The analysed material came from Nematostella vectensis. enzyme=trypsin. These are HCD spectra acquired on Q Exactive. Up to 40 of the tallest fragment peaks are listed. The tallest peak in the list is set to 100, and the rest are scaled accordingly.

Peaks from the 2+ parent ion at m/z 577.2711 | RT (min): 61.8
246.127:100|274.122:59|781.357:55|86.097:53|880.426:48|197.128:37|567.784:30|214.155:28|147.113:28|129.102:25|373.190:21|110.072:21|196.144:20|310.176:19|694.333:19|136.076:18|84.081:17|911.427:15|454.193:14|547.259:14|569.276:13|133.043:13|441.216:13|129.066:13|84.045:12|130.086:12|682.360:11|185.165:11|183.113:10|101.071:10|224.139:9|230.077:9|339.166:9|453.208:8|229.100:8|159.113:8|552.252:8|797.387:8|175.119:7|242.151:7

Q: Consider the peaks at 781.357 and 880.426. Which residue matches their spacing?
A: They sit 99.069 apart, and that matches valine (V) (residue mass 99.068).

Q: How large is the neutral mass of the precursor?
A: In daltons, 1152.528, from (m/z − 1.00728) × 2.

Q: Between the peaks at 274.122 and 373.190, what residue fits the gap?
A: The difference is 99.068, which corresponds to valine (V), residue mass 99.068.

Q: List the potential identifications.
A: C(cam)LVSFSNNGR
Estimated confidence: 0.90

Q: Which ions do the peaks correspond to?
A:
- y1+, 175.12
- y5+, 547.26
- y7+, 781.36
- y8+, 880.43
- b2+, 274.12
- b3+, 373.19
- a1+, 133.04
- a2+, 246.13
- imm L/I, 86.10

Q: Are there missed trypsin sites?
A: Missed cleavages: none.